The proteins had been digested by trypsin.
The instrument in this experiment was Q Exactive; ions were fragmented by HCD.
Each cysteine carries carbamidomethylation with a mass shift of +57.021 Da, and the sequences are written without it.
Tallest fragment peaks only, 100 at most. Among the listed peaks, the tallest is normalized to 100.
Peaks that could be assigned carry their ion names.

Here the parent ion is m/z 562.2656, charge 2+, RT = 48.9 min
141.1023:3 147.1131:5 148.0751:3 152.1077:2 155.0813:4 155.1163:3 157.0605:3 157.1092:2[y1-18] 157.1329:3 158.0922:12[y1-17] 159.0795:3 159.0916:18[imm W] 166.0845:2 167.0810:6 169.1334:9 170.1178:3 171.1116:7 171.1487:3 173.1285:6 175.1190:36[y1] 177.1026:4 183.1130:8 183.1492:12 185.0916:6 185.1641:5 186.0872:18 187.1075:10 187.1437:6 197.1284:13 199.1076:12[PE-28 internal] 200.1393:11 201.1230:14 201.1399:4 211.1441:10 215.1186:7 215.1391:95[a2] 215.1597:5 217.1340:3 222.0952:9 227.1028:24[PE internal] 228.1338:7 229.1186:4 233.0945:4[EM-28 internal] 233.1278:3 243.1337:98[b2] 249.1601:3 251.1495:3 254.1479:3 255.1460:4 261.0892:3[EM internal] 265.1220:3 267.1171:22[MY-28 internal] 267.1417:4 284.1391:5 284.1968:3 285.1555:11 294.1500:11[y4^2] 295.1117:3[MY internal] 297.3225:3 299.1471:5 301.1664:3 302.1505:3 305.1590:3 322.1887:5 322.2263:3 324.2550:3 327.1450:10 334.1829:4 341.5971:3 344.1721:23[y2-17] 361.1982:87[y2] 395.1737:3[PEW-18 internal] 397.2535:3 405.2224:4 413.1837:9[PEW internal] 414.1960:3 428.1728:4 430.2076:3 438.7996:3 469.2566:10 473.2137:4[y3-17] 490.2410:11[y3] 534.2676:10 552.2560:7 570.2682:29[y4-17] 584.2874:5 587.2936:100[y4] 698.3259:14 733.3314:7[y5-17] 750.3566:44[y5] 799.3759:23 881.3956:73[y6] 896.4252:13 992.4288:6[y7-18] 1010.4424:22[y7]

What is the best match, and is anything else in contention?
1) LEMYPEWR (99%)

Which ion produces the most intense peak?
m/z 587.2936 is assigned as y4, that is, the last 4 residues (PEWR), charge 1+.

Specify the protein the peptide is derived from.
Trehalose-phosphatase (MMYC01_201933, A0A175WCT4), residues 492 to 499.

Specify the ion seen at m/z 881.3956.
The ion at m/z 881.3956 is y6, corresponding to the last 6 residues (MYPEWR), charge 1+.

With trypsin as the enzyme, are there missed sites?
Missed cleavages: none.